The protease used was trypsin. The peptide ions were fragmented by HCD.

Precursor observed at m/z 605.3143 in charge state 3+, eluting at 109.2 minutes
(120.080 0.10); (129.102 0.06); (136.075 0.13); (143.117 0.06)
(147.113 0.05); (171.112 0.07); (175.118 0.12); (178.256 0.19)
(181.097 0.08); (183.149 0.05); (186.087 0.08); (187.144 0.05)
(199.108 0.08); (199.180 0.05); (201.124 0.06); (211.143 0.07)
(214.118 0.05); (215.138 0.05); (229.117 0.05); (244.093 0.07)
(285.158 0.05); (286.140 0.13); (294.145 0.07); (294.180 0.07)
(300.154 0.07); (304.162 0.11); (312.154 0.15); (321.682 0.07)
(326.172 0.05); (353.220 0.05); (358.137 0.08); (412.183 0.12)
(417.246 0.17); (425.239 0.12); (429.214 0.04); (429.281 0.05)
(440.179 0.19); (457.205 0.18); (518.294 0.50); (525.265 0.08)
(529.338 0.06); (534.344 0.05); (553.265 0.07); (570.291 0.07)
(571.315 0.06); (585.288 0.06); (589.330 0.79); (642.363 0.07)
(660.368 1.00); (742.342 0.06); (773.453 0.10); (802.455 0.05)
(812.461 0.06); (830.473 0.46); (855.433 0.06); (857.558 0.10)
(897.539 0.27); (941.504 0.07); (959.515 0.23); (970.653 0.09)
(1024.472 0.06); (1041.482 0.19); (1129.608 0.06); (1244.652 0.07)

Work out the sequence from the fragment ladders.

The precursor appears at m/z 605.3143 with charge 3+; its neutral mass is 1812.921 Da.

The y series is read from the C-terminus and starts from water plus a proton (19.018):
y1 175.118: +156.100 = R
y2 304.162: +129.044 = E
y3 417.246: +113.084 = L/I
y4 518.294: +101.048 = T
y5 589.330: +71.036 = A
y6 660.368: +71.038 = A
y7 773.453: +113.085 = L/I
y8 830.473: +57.020 = G
y9 959.515: +129.042 = E
y(n) 1244.652: +285.137 = a gap that fits E + R, or V + W (order open)
Gap between the last y ion and the whole peptide (MH+): 569.28 = an unresolved gap

b series, N-terminal end first, starting from the mass of a proton (1.007):
b(n) 244.093: +243.086 = a gap that fits D + Q, or E + N, or G + W (order open)
b(n) 358.137: +114.044 = N
b(n) 457.205: +99.068 = V
b(n) 570.291: +113.086 = L/I
b(n) 742.342: +172.051 = a gap that fits D + G (order open)
b(n) 1041.482: +299.140 = an unresolved gap

Joining the ladders at b 742.342 and y 959.515: 113.08 = L/I

Sequence with mass gaps: {243.086}NVL{172.051}LEGLAATLER. Read L as L or I.

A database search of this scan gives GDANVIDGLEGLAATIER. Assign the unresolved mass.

Gap 243.086 -> GDA (243.086)
Gap 172.051 -> DG (172.048)
Calculated mass 1812.922 Da; observed 1812.921 Da.

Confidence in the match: very high, 99%
Fragment matches: [(143.117, "int. GL-CO"), (171.112, "int. GL"), (175.118, "y1"), (186.087, "int. AN"), (187.144, "int. TI-CO"), (201.124, "int. ID-CO"), (214.118, "int. NV"), (215.138, "int. TI"), (229.117, "int. ID"), (244.093, "b3"), (285.158, "int. ANV"), (286.140, "int. IDG"), (300.154, "int. GLE"), (304.162, "y2"), (321.682, "y6-H2O++"), (358.137, "b4"), (417.246, "y3"), (440.179, "b5-NH3"), (457.205, "b5"), (518.294, "y4"), (553.265, "b6-NH3"), (570.291, "b6"), (571.315, "y5-H2O"), (589.330, "y5"), (642.363, "y6-H2O"), (660.368, "y6"), (742.342, "b8"), (773.453, "y7"), (812.461, "y8-H2O"), (830.473, "y8"), (941.504, "y9-H2O"), (959.515, "y9"), (1024.472, "b11-NH3"), (1041.482, "b11"), (1244.652, "y12")]